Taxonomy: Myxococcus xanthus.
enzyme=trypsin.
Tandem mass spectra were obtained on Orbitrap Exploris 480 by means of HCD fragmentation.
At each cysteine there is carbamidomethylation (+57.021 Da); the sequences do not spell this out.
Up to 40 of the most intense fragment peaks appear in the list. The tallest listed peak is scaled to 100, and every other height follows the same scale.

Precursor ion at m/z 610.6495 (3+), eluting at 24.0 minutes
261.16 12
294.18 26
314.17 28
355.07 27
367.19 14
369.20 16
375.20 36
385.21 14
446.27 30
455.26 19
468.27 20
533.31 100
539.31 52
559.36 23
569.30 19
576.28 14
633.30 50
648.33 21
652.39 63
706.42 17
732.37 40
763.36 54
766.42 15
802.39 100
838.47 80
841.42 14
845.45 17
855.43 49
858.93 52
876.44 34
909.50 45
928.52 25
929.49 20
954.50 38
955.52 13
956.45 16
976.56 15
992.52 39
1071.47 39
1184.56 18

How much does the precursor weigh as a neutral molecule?
1828.927 Da, i.e. (m/z − 1.00728) × 3.

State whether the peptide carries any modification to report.
Negative.

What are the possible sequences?
ILGNRDGEVLDDPAAFK
ID confidence: near certain
Alternatives: none

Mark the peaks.
y2: 294.18
y5: 533.31
y6: 648.33
y7: 763.36
y15 2+: 802.39
b8: 855.43
y16 2+: 858.93
y8: 876.44
b9: 954.50

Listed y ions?
y2, y5, y6, y7, y8, y15 and y16.

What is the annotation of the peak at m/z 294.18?
m/z 294.18 = y2; the last 2 residues (FK), charge 1+.

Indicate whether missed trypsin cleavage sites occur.
1; cleavage was missed after R5.